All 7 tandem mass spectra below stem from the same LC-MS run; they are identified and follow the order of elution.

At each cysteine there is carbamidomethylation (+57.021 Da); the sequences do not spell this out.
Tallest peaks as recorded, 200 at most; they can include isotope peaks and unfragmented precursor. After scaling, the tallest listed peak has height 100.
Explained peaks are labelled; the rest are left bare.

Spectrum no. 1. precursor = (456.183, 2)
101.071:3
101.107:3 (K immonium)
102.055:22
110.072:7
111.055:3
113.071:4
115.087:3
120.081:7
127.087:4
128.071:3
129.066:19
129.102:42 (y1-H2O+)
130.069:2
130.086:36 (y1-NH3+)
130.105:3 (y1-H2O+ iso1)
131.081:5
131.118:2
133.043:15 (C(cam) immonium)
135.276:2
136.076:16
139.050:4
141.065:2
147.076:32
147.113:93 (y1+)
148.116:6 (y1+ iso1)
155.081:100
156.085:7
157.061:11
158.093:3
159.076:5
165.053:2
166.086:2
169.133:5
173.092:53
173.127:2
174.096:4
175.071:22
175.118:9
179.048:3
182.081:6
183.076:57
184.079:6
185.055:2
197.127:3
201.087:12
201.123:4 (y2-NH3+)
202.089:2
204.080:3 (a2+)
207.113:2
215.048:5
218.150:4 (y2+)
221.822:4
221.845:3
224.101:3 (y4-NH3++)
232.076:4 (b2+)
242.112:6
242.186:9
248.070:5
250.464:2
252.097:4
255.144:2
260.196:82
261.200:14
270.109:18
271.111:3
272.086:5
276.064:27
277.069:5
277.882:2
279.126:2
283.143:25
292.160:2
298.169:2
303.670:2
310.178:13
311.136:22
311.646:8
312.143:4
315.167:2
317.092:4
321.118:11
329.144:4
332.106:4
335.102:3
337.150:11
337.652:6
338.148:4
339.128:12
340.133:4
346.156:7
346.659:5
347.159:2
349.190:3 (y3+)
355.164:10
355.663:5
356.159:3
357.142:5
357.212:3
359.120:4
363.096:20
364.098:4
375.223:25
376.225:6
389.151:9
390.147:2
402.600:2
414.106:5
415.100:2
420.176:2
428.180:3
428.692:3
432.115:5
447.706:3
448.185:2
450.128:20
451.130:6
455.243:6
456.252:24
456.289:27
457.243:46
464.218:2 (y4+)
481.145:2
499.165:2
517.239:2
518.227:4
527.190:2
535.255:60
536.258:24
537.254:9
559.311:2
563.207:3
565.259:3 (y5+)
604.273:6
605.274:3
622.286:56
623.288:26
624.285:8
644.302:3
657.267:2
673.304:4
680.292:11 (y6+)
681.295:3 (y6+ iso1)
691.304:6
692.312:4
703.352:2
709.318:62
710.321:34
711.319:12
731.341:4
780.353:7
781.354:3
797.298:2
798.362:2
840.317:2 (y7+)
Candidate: ACDTDMAK
Confidence: probable, 90%
Modified residues: only the fixed ones | Molecular formula: C34H58N10O15S2 | Precursor neutral mass: 910.351 Da | Order taken from the database: none

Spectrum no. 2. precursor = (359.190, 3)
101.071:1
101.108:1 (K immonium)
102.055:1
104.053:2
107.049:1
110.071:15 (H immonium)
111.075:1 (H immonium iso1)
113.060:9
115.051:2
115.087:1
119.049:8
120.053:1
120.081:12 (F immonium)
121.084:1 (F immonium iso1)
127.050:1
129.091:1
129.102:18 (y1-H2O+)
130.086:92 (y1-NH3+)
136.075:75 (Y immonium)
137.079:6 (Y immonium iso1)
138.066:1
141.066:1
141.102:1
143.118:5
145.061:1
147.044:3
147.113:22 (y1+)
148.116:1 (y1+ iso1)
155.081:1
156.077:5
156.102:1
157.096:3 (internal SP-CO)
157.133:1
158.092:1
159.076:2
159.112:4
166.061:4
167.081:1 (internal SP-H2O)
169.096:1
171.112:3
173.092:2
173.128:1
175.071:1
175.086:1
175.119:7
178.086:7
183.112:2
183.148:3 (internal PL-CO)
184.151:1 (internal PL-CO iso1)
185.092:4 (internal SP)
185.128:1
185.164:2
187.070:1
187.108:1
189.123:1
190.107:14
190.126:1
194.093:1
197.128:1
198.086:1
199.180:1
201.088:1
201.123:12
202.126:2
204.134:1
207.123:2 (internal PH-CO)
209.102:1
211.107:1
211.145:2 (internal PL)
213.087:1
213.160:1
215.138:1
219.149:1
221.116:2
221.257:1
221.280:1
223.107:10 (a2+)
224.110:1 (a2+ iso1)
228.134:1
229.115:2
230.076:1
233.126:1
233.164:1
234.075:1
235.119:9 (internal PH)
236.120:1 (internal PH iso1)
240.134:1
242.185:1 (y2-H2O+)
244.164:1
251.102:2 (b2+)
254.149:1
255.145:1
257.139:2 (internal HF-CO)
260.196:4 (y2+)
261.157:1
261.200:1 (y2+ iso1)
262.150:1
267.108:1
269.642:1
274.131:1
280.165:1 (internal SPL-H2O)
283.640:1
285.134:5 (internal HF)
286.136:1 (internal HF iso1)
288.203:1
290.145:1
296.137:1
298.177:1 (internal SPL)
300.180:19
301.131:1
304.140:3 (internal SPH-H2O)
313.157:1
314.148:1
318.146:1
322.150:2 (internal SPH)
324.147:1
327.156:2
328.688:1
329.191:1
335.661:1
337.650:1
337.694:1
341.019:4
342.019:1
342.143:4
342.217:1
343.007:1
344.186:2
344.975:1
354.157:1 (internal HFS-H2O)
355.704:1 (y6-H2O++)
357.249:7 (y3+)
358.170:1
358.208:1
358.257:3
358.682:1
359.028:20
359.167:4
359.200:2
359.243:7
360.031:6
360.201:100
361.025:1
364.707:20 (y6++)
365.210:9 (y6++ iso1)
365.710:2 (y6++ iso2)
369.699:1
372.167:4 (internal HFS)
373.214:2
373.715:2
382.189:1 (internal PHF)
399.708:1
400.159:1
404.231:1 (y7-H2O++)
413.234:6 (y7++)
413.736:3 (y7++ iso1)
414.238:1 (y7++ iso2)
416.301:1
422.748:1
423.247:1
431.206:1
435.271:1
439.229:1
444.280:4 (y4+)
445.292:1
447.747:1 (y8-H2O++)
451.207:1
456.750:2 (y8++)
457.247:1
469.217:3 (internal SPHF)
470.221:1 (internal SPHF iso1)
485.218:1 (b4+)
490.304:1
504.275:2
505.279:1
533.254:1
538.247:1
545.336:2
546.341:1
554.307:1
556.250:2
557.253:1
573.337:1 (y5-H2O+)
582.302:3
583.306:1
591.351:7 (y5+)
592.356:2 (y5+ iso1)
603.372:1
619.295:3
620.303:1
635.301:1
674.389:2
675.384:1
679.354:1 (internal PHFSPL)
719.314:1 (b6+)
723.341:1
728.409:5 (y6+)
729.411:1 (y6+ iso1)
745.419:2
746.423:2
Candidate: YSPHFSPLK
Confidence: confident, 99%
Modified residues: none | Molecular formula: C52H74N12O13 | Precursor neutral mass: 1074.548 Da | Order taken from the database: none

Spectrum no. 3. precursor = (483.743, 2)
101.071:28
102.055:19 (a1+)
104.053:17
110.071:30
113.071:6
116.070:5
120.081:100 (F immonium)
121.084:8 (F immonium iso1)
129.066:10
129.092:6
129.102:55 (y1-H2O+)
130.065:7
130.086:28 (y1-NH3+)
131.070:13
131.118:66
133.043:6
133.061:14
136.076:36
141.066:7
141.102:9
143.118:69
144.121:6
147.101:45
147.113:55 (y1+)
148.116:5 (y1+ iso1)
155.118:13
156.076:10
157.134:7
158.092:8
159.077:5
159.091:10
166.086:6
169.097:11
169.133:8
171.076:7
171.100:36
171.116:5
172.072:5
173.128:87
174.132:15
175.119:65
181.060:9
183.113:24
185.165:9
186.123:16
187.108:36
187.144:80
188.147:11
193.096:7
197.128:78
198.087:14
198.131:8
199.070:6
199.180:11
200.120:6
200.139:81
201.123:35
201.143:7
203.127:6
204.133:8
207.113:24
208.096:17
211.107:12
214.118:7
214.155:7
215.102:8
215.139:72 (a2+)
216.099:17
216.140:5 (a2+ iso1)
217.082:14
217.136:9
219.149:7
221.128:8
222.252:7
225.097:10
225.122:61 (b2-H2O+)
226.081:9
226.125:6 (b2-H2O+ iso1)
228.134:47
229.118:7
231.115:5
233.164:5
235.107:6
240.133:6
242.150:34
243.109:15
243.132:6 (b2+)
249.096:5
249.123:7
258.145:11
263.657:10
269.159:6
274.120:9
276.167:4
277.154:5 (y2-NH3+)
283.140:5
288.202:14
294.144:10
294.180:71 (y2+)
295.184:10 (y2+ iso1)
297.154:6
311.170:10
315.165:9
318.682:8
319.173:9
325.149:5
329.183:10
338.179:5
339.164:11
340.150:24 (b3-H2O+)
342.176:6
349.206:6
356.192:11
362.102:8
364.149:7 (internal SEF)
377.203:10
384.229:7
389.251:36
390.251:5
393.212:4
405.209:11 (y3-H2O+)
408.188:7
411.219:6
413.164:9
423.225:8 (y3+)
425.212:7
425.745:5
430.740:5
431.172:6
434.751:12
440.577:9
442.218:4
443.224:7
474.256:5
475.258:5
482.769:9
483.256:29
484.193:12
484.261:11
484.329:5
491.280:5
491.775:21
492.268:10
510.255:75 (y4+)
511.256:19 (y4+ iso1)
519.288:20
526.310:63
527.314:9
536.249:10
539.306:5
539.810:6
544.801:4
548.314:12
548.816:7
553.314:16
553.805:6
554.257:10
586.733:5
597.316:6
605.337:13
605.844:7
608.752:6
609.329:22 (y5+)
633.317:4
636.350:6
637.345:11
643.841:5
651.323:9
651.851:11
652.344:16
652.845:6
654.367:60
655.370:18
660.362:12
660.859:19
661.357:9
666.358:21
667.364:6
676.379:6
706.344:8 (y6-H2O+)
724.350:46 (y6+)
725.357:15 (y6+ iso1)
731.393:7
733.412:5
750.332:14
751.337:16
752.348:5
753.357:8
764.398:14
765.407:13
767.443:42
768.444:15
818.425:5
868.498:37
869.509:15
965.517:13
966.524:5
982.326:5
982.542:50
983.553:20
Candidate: ELDVSEFK
Confidence: confident, 99%
Modified residues: none | Molecular formula: C43H67N9O16 | Precursor neutral mass: 965.471 Da | Order taken from the database: E1-L2

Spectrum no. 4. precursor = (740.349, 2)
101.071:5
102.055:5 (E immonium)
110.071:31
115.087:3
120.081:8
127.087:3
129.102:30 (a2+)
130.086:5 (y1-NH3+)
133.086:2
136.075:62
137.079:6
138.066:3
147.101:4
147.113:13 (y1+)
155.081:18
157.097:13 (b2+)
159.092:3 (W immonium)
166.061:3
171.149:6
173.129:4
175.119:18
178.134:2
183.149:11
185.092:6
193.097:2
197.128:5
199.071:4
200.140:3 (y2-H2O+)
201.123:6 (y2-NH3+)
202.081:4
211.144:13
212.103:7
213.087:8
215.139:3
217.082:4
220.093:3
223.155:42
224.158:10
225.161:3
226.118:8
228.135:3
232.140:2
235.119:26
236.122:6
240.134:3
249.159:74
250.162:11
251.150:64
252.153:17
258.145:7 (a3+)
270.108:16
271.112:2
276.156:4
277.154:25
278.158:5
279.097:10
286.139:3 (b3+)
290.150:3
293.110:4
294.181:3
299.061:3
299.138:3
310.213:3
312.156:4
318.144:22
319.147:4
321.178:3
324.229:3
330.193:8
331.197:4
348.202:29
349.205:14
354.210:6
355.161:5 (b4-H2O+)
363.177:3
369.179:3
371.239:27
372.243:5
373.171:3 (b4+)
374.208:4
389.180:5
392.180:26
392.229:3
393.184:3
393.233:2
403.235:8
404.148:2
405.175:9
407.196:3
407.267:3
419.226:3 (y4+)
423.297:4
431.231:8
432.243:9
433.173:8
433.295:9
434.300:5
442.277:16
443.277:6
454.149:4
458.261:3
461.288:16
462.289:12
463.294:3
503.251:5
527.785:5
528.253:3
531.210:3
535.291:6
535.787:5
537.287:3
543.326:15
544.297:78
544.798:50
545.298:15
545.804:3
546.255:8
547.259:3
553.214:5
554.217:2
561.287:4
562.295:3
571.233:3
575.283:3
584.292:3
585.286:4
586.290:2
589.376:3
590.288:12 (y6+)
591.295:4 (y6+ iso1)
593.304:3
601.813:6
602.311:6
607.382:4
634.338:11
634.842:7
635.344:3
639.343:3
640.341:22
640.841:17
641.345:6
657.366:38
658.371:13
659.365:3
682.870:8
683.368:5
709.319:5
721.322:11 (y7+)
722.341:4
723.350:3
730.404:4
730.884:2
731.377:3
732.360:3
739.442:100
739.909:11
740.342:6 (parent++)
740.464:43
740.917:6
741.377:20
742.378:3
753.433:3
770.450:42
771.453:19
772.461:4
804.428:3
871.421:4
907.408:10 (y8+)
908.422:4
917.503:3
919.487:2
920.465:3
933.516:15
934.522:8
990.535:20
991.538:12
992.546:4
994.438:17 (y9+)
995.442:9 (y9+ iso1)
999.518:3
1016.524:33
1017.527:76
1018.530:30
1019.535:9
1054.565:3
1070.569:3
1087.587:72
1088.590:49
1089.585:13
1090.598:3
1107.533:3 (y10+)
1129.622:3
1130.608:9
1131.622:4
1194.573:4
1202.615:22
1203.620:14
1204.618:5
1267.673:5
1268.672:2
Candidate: GVESLSWMGNNSAK
Confidence: probable, 90%
Modified residues: none | Molecular formula: C62H98N18O22S | Precursor neutral mass: 1478.683 Da | Order taken from the database: G1-V2, G9-N10, N11-A13
Likely interfering peptide: LYDPGYLNTAPVR, 2+, precursor 739.88. Ions: y1+ 175.119, b2+ 277.154, y3+ 371.239, b3+ 392.180, y4+ 442.277, y5+ 543.326, b5+ 546.255, y6+ 657.366, b6+ 709.319, y7+ 770.450, y8+ 933.516, y9+ 990.535, y10+ 1087.587, y11+ 1202.615

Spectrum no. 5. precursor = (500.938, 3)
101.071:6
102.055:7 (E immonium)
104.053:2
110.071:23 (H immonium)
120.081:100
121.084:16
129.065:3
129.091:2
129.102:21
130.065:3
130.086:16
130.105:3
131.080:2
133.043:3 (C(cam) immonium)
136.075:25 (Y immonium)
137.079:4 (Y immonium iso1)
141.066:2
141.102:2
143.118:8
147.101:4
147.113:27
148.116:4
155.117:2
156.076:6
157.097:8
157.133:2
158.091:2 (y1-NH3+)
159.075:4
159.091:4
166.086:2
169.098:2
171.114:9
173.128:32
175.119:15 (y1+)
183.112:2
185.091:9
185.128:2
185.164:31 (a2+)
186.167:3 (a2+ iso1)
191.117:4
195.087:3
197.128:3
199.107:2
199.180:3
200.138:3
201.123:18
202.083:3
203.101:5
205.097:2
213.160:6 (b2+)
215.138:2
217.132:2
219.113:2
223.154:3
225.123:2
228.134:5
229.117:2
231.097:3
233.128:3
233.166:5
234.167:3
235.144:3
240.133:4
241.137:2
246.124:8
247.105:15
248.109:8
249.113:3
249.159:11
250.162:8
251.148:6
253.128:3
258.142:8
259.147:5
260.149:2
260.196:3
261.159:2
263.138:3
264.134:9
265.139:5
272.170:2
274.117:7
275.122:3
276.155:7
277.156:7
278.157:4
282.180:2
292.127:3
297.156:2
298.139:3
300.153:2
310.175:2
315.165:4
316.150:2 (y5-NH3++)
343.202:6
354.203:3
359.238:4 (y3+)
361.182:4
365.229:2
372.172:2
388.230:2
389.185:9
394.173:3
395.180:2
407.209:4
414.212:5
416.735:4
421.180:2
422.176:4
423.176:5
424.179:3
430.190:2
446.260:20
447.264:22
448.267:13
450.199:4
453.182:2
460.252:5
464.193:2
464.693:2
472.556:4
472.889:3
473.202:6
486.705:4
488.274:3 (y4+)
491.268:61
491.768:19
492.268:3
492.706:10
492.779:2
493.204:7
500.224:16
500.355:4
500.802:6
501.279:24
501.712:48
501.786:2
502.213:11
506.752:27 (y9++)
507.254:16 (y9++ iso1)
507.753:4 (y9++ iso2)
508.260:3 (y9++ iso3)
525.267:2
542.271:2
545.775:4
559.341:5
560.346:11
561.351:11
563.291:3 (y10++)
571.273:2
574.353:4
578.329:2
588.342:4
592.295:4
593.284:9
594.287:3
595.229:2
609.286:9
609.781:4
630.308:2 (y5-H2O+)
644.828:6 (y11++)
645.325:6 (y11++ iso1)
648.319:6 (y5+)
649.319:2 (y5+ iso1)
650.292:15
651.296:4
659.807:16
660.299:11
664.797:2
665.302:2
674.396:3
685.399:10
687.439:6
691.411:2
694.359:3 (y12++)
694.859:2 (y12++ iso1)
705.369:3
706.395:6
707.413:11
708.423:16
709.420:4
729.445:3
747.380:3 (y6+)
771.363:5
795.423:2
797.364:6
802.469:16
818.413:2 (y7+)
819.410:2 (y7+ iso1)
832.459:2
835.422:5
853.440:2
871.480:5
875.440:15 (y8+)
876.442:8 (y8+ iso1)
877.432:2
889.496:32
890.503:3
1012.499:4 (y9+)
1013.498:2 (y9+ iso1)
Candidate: LVYLHGAVCEALR
Confidence: confident, 99%
Modified residues: only the fixed ones | Molecular formula: C67H109N19O18S | Precursor neutral mass: 1499.792 Da | Order taken from the database: A11-L12

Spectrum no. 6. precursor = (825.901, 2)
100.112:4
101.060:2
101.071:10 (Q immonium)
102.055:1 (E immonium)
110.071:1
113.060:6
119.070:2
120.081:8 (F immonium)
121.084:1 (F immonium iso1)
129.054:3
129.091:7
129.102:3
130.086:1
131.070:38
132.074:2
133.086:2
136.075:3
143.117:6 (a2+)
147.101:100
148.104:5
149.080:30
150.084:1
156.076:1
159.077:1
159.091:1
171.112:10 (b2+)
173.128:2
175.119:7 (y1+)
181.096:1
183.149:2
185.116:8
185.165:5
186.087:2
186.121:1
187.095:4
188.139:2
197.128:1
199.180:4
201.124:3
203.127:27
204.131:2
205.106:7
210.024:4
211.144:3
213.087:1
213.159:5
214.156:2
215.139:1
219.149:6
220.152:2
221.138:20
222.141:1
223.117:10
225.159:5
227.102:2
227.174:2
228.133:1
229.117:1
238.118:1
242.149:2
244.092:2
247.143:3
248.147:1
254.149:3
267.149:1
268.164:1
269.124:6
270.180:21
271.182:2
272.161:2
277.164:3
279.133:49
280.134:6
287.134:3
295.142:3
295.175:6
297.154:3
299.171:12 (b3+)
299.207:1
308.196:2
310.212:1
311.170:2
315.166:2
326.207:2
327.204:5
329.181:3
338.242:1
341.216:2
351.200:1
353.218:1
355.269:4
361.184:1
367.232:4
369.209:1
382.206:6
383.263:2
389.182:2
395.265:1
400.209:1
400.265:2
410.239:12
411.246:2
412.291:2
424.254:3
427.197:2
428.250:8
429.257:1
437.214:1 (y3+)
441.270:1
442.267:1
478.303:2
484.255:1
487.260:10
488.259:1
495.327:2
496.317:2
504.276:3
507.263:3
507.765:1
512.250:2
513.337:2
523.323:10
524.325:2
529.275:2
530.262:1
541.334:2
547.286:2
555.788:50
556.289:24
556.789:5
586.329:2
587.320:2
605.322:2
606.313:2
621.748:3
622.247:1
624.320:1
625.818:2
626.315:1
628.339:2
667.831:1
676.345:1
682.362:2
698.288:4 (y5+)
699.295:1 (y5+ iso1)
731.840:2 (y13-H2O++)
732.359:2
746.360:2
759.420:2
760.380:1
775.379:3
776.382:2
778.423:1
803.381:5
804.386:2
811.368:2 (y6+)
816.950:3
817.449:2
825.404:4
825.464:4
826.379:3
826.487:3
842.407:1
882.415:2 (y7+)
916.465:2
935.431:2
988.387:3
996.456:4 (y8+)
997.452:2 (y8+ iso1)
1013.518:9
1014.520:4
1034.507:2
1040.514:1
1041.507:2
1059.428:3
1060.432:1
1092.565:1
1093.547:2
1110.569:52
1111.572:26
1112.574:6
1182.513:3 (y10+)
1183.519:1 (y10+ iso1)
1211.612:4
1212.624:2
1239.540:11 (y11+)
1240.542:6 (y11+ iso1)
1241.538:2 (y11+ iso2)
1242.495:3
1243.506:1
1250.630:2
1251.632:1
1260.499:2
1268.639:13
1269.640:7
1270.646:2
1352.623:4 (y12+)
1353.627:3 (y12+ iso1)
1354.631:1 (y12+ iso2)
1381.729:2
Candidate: GLQIGGENAITCFDR
Confidence: probable, 90%
Modified residues: only the fixed ones | Molecular formula: C69H111N21O24S | Precursor neutral mass: 1649.787 Da | Order taken from the database: G1-L2, G6-E7, T11-C12, F13-D14
Likely interfering peptide: IGVIGTPPLGCVPSQR, 2+, precursor 825.96. Ions: b3+ 270.180, b4+ 383.263, y4+ 487.260, b6+ 541.334, y5+ 586.329, y6+ 746.360, y7+ 803.381, y8+ 916.465, y9+ 1013.518, y10+ 1110.569, y11+ 1211.612, y12+ 1268.639, y13+ 1381.729

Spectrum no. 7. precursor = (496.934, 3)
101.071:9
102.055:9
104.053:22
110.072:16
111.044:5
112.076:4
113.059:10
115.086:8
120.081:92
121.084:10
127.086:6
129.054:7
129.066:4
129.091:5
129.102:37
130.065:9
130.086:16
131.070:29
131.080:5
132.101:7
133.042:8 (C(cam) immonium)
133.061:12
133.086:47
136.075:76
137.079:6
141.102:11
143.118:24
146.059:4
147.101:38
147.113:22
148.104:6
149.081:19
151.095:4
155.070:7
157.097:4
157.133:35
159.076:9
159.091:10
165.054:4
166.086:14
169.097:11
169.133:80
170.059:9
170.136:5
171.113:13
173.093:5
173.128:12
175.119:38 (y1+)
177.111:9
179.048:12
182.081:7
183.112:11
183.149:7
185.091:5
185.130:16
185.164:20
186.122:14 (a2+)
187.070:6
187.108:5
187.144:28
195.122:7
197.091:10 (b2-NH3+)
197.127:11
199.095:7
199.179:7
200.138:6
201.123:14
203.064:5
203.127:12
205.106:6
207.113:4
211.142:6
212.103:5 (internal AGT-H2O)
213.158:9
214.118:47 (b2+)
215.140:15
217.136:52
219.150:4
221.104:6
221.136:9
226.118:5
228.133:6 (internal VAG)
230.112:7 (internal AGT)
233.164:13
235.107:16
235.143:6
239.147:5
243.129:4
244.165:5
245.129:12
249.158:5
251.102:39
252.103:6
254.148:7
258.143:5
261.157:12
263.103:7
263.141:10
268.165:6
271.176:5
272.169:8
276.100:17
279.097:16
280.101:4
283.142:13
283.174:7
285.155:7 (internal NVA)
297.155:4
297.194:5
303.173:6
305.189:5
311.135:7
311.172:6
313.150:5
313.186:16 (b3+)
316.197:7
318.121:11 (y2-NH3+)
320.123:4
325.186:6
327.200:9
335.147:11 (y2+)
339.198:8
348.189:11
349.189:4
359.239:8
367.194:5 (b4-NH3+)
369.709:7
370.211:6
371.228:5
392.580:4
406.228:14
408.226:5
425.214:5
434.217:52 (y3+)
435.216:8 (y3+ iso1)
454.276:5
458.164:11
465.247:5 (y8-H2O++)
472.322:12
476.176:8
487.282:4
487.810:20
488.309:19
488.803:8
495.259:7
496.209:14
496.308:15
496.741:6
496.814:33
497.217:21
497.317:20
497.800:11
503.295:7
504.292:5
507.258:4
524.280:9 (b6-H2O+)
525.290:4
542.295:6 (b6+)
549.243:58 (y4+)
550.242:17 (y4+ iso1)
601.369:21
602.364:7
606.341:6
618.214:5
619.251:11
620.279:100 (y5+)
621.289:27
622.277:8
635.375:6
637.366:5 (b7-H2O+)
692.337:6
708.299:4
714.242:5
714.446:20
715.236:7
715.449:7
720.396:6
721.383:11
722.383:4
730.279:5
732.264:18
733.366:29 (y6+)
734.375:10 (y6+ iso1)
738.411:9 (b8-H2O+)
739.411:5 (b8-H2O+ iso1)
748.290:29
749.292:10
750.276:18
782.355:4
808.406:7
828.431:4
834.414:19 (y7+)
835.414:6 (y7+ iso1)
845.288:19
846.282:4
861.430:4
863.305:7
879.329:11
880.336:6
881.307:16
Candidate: VNVAGTLTLADVCR
Confidence: confident, 99%
Modified residues: only the fixed ones | Molecular formula: C62H109N19O21S | Precursor neutral mass: 1487.780 Da | Order taken from the database: V1-N2, A4-T6

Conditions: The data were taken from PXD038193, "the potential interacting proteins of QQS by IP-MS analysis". Source organism: Arabidopsis thaliana. The proteins underwent trypsin digestion. Instrument = LTQ; fragmentation = HCD.